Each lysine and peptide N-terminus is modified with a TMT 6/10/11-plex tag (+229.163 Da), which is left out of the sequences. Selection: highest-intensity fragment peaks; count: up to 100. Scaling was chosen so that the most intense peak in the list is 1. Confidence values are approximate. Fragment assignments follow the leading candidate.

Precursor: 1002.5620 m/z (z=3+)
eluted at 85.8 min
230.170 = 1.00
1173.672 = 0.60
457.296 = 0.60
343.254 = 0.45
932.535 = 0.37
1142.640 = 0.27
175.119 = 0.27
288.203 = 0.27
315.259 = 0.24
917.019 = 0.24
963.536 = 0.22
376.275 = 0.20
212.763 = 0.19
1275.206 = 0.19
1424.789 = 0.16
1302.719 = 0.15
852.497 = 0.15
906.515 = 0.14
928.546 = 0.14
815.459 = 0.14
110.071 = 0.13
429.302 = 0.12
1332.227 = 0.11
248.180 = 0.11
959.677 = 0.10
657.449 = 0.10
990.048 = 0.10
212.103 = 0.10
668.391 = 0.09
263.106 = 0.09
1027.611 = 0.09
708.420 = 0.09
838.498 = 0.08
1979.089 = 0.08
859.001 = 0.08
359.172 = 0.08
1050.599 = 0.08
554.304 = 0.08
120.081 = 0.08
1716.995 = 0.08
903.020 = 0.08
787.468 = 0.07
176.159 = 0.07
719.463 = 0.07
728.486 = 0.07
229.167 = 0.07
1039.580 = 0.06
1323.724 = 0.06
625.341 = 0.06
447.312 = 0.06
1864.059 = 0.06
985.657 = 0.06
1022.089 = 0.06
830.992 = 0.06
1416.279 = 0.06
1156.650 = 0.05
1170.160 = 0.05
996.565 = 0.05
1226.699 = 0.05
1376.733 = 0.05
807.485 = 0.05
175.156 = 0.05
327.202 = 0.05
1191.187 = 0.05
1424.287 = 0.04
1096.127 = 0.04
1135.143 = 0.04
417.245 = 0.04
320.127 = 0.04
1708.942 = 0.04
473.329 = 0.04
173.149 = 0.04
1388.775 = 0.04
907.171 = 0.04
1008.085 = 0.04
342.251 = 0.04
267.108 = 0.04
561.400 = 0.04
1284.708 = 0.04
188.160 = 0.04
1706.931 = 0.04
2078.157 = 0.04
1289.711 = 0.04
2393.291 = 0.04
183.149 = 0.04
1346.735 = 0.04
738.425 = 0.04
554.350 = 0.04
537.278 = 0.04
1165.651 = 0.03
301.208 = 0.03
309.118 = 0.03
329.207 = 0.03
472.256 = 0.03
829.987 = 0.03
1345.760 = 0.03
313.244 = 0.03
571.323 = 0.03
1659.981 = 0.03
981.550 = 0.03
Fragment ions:
  175.119 y1 +R
  288.203 y2 +I
  417.245 y3 +E
  554.304 y4 +H
  625.341 y5 +A
  738.425 y6 +L
  906.515 y8 +PA
  963.536 y9 +G
  1173.672 y11 +PL
  1302.719 y12 +E
  1659.981 y13 +K
  1716.995 y14 +G
  859.001 y14++
  1864.059 y15 +F
  932.535 y15++
  1979.089 y16 +D
  990.048 y16++
  2078.157 y17 +V
  1039.580 y17++
  1096.127 y18++ +L
  1275.206 y21++ +PNF
  1332.227 y22++ +N
  343.254 b1 +L
  457.296 b2 +N
  554.350 b3 +P
  668.391 b4 +N
  815.459 b5 +F
  928.546 b6 +L
  1027.611 b7 +V
  1142.640 b8 +D
  1289.711 b9 +F
  1346.735 b10 +G
  852.497 b11++ +K
  917.019 b12++ +E
  1022.089 b14++ +PL
  1050.599 b15++ +G
  1191.187 b18++ +PAL
  1226.699 b19++ +A
  537.278 y4-NH3
  1156.650 y11-NH3
  1284.708 y12-H2O
  1323.724 y22-NH3++
  315.259 a1
  429.302 a2
  787.468 a5
  996.565 precursor-H2O+++
  212.103 internal NP
  263.106 internal DF
  267.108 internal HE
  320.127 internal DFG
  359.172 internal PNF
  472.256 internal PNFL
  571.323 internal PNFLV
  110.071 immonium H
  120.081 immonium F
  230.170 tag ion
Proposed sequence: LNPNFLVDFGKEPLGPALAHEIR (prob. 0.99)
Molecular formula: C134[13C]8H223N33[15N]2O36 | Explained intensity: 75% | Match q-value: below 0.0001 | Protein: Methanethiol oxidase (SELENBP1, F7CI32) | Neutral mass: 3004.664 Da | Order taken from the database: P13-L14, P16-A17

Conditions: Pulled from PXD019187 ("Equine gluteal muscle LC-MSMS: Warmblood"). Sample organism: Equus caballus. Experimental condition: strain: Warmblood; material: gluteus medius muscle; mixed groups: myofibrillar myopathy and control horses in one TMT10 set; extract: RIPA buffer protein extract, tryptic peptides. Digestion enzyme: trypsin. Data were collected on Q Exactive HF.